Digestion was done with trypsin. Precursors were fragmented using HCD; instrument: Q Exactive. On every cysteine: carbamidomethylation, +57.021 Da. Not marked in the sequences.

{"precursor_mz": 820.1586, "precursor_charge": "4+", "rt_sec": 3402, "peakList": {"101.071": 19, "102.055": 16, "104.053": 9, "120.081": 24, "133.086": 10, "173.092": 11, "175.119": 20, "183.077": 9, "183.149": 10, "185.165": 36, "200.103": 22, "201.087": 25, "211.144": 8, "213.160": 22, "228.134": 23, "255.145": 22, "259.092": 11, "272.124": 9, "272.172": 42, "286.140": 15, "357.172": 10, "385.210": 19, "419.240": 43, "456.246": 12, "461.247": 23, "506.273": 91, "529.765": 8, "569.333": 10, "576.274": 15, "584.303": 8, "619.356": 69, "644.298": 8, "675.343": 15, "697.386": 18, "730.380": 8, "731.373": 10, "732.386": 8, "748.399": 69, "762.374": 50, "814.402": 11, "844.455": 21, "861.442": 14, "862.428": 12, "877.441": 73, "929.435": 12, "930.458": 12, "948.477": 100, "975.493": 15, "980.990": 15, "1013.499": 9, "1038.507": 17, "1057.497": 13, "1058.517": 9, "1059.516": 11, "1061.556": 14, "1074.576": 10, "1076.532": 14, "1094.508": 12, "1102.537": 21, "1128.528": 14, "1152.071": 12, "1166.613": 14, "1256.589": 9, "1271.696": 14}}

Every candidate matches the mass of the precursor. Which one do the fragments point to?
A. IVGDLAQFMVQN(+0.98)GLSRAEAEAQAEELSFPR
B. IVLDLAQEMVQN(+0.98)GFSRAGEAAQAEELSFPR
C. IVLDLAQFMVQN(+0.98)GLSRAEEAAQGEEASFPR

Answer: A (IVGDLAQFMVQN(+0.98)GLSRAEAEAQAEELSFPR).

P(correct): 98%
Fragment ions: 175.119 -> y1; 272.172 -> y2; 419.240 -> y3; 506.273 -> y4; 619.356 -> y5; 748.399 -> y6; 877.441 -> y7; 948.477 -> y8; 1076.532 -> y9; 980.990 -> y18^2; 1038.507 -> y19^2; 1102.537 -> y20^2; 1152.071 -> y21^2; 213.160 -> b2; 385.210 -> b4; 569.333 -> b6; 697.386 -> b7; 844.455 -> b8; 975.493 -> b9; 1074.576 -> b10; 255.145 -> y2-17; 731.373 -> y6-17; 1058.517 -> y9-18; 1059.516 -> y9-17; 529.765 -> y9-18^2; 185.165 -> a2; 173.092 -> internal AE-28; 183.077 -> internal AE-18; 200.103 -> internal AQ; 201.087 -> internal AE; 228.134 -> internal VQ; 259.092 -> internal EE; 272.124 -> internal VGD; 286.140 -> internal GDL; 101.071 -> immonium Q; 102.055 -> immonium E; 104.053 -> immonium M; 120.081 -> immonium F